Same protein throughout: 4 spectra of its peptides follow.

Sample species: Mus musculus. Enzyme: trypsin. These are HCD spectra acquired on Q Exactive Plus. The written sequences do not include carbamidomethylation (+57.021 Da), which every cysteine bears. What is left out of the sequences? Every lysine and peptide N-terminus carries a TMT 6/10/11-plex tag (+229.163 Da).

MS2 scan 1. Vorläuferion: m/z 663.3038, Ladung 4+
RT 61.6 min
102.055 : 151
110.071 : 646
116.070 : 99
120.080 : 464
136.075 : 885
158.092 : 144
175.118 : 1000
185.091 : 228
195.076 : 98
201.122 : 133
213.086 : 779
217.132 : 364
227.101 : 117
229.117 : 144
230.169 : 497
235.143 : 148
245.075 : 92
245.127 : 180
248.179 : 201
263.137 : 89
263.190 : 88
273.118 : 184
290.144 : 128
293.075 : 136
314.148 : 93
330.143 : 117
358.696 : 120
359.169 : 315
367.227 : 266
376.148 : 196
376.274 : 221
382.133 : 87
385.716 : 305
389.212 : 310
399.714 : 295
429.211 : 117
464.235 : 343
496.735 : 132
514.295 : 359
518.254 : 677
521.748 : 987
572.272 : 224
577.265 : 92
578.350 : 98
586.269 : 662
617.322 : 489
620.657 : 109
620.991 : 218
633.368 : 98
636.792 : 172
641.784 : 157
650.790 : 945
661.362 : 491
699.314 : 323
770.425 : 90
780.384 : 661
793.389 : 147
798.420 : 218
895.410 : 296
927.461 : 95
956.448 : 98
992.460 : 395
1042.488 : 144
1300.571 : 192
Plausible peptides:
  HFFHEDEEPFNPDYVEVDR (prob. 99%)
Peak labels: immonium E at 102.06 | immonium H at 110.07 | immonium F at 120.08 | immonium Y at 136.08 | y1-NH3 at 158.09 | y1 at 175.12 | internal PD-CO at 185.09 | internal VE-CO at 201.12 | internal PD at 213.09 | internal PF-CO at 217.13 | internal EP at 227.10 | internal VE at 229.12 | whole tag at 230.17 | internal YV-CO at 235.14 | internal ED at 245.08 | internal PF at 245.13 | internal YV at 263.14 | y2-NH3 at 273.12 | y2 at 290.14 | internal PFN at 359.17 | b1 at 367.23 | internal PDY at 376.15 | internal HED at 382.13 | y3 at 389.21 | b4(2+) at 399.71 | b5(2+) at 464.24 | y8(2+) at 496.74 | b2 at 514.30 | y4 at 518.25 | b6(2+) at 521.75 | b7-H2O(2+) at 577.27 | b7(2+) at 586.27 | y5 at 617.32 | a3 at 633.37 | b8-H2O(2+) at 641.78 | b8(2+) at 650.79 | b3 at 661.36 | b9(2+) at 699.31 | a4 at 770.43 | y6 at 780.38 | b4 at 798.42 | y7 at 895.41 | b5 at 927.46 | y8 at 992.46 | b6 at 1042.49 | b8 at 1300.57

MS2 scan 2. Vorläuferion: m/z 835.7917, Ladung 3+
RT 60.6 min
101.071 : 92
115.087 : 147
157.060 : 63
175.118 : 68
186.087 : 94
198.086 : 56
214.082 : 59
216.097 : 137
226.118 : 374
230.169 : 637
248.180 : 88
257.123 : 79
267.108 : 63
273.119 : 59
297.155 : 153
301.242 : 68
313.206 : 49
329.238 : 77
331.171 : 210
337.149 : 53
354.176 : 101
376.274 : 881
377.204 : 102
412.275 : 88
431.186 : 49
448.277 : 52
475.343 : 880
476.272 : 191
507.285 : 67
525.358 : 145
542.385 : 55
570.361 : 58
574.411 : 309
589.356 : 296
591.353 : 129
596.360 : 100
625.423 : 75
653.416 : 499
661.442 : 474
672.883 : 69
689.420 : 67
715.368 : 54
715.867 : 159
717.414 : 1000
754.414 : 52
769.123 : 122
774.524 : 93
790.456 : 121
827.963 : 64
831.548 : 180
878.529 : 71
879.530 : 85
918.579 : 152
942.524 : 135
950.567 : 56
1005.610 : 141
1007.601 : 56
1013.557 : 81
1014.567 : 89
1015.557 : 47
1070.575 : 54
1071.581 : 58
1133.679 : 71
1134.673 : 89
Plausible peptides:
  M[Oxidation]VLQPQAGSSQGASSGLSVVK (prob. 99%)
Peak labels: immonium Q at 101.07 | internal QG at 186.09 | internal SQ-H2O at 198.09 | internal SQ at 216.10 | internal QP at 226.12 | whole tag at 230.17 | internal QAG at 257.12 | internal SQG at 273.12 | internal PQA at 297.16 | internal QPQ at 354.18 | y1 at 376.27 | b1 at 377.20 | b2-CH4SO at 412.28 | a2 at 448.28 | y2 at 475.34 | b2 at 476.27 | b3-CH4SO at 525.36 | y3 at 574.41 | b3 at 589.36 | b4-CH4SO at 653.42 | y4 at 661.44 | a4 at 689.42 | b4 at 717.41 | y5 at 774.52 | y6 at 831.55 | b6-CH4SO at 878.53 | y7 at 918.58 | b6 at 942.52 | y8 at 1005.61 | b7 at 1013.56 | b7 M+1 at 1014.57 | y19(2+) at 1015.56 | b8 at 1070.58 | b8 M+1 at 1071.58

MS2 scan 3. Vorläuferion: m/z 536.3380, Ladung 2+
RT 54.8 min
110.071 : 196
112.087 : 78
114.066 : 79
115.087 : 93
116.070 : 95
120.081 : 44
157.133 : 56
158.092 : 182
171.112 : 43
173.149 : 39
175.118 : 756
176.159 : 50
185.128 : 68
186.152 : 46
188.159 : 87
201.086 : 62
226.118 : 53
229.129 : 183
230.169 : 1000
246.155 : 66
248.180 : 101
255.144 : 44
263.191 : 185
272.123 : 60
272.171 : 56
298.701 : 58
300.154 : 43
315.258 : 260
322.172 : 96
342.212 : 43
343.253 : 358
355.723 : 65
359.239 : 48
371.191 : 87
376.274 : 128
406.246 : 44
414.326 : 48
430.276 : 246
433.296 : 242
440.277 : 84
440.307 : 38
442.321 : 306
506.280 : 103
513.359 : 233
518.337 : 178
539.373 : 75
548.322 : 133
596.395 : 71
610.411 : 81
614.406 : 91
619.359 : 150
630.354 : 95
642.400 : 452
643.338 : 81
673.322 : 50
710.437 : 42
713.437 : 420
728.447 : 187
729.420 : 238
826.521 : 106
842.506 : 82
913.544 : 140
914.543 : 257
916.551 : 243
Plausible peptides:
  IVAEAIAR (prob. 99%)
Peak labels: immonium R-NH3 at 112.09 | internal AI-CO at 157.13 | y1-NH3 at 158.09 | internal VA at 171.11 | y1 at 175.12 | internal AI at 185.13 | internal AE at 201.09 | y2-NH3 at 229.13 | whole tag at 230.17 | y2 at 246.16 | internal AEA at 272.12 | internal VAE at 300.15 | a1 at 315.26 | y3-NH3 at 342.21 | b1 at 343.25 | y3 at 359.24 | internal VAEA at 371.19 | a2 at 414.33 | y4 at 430.28 | b2 at 442.32 | b3 at 513.36 | a4 at 614.41 | y6 at 630.35 | b4 at 642.40 | b5 at 713.44 | y7 at 729.42 | b6 at 826.52

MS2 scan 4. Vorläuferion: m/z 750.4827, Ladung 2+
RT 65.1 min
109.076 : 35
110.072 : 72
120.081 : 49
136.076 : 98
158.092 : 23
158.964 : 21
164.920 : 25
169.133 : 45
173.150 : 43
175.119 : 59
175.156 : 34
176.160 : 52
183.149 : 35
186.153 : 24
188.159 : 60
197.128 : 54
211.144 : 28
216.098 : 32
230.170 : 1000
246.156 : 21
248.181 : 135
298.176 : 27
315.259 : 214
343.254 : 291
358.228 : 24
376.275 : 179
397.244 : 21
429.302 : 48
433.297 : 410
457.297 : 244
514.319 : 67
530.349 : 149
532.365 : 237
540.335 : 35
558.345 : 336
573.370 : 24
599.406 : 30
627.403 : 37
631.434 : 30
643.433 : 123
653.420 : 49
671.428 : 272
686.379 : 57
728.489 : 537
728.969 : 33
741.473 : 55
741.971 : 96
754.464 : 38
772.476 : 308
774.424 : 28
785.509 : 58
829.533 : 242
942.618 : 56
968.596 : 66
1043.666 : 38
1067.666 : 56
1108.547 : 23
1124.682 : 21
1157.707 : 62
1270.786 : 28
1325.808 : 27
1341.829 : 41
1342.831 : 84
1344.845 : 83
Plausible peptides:
  LNTITPVVGK (prob. 99%)
Peak labels: internal PV-CO at 169.13 | internal PV at 197.13 | internal NT at 216.10 | whole tag at 230.17 | internal TPV at 298.18 | a1 at 315.26 | b1 at 343.25 | y1 at 376.28 | internal TPVV at 397.24 | a2 at 429.30 | y2 at 433.30 | b2 at 457.30 | a3 at 530.35 | y3 at 532.37 | b3-H2O at 540.34 | b3 at 558.35 | y4 at 631.43 | a4 at 643.43 | b4-H2O at 653.42 | b4 at 671.43 | y5 at 728.49 | prec-H2O(2+) at 741.47 | prec-NH3(2+) at 741.97 | b5-H2O at 754.46 | b5 at 772.48 | y6 at 829.53 | y7 at 942.62 | b7 at 968.60 | y8 at 1043.67 | b8 at 1067.67 | b9 at 1124.68 | y9 at 1157.71

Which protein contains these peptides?
Chromodomain-helicase-DNA-binding protein 8 (Chd8, Q09XV5).